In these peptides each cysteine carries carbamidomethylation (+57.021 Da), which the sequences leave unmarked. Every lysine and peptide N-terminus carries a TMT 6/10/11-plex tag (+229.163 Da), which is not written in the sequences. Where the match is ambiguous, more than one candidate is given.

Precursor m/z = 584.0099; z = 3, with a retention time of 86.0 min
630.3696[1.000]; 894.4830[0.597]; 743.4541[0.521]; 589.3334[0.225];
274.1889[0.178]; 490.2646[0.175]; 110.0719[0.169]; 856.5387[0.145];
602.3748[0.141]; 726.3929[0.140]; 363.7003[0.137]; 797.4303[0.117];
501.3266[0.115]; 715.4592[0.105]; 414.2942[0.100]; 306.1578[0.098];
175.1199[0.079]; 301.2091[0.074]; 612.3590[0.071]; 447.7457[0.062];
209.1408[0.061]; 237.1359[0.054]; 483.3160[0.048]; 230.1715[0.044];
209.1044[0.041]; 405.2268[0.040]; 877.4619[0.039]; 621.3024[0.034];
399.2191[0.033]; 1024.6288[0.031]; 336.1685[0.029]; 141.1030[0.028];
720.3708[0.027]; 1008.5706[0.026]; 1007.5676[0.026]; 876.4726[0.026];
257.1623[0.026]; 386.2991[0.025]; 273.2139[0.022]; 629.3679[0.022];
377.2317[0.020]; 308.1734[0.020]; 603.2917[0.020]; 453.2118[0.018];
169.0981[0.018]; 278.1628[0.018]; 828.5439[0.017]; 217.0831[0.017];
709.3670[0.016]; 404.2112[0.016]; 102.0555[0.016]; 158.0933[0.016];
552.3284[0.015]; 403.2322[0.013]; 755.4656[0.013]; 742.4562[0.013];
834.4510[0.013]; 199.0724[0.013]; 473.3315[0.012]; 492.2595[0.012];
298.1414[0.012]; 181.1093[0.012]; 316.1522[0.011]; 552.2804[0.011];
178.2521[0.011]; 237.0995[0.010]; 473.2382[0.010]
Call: AISEIIPAHVSEVR, probability 0.99
Mods: only the fixed ones
Chemical formula: C75[13C]4H133N20[15N]O23
Theoretical neutral mass: 1748.9988 Da
Bond coverage: 13 of 13
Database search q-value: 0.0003
Taxon: Desulfitobacterium hafniense
Precursor neutral mass: 1749.008 Da
Interpreted peaks: 102.06 (imm. E) | 110.07 (imm. H) | 141.10 (internal-PA-CO) | 158.09 (y1-NH3) | 169.10 (internal-PA) | 175.12 (y1) | 181.11 (internal-AH-CO) | 199.07 (internal-SE-H2O) | 209.10 (internal-AH) | 209.14 (internal-HV-CO) | 217.08 (internal-SE) | 230.17 (cleaved tag) | 237.14 (internal-HV) | 257.16 (y2-NH3) | 273.21 (a1) | 274.19 (y2) | 298.14 (internal-VSE-H2O) | 301.21 (b1) | 306.16 (internal-PAH) | 308.17 (internal-AHV) | 316.15 (internal-VSE) | 363.70 (y6 2+) | 386.30 (a2) | 399.22 (y7 2+) | 403.23 (y3) | 405.23 (internal-PAHV) | 414.29 (b2) | 447.75 (y8 2+) | 453.21 (internal-HVSE) | 473.24 (y4-NH3) | 473.33 (a3) | 483.32 (b3-H2O) | 490.26 (y4) | 492.26 (internal-PAHVS) | 501.33 (b3) | 589.33 (y5) | 602.37 (a4) | 612.36 (b4-H2O) | 621.30 (internal-PAHVSE) | 630.37 (b4) | 709.37 (y6-NH3) | 715.46 (a5) | 726.39 (y6) | 743.45 (b5) | 797.43 (y7) | 828.54 (a6) | 856.54 (b6) | 876.47 (y8-H2O) | 877.46 (y8-NH3) | 894.48 (y8) | 1007.57 (y9) | 1008.57 (y9 13C) | 1024.63 (b8)

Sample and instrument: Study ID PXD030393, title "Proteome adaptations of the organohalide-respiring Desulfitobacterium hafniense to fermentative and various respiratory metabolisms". Sample species: Desulfitobacterium hafniense DCB-2. Digest: trypsin. Which instrument and fragmentation? Orbitrap Fusion Lumos and HCD.